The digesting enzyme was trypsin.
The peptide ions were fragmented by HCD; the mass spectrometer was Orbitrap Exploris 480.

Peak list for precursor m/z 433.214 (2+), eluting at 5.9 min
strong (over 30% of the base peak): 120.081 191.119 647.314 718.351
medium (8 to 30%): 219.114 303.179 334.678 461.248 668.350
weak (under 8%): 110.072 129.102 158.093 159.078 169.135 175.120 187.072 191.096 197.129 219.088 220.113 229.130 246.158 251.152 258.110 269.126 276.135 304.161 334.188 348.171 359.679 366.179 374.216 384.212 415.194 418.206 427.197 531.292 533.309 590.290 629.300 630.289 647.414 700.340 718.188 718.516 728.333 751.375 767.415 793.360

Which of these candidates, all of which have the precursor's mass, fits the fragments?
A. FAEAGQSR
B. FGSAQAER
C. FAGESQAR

C, sequence FAGESQAR.

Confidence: 99%
Assignments: 120.081 Imm-F, 158.093 y1-17, 159.078 int(GE-28), 175.120 y1, 187.072 int(GE), 191.119 a2, 219.114 b2, 229.130 y2-17, 246.158 y2, 258.110 int(AGE), 276.135 b3, 359.679 y7^2, 374.216 y3, 461.248 y4, 590.290 y5, 629.300 y6-18, 630.289 y6-17, 647.314 y6, 700.340 y7-18, 718.351 y7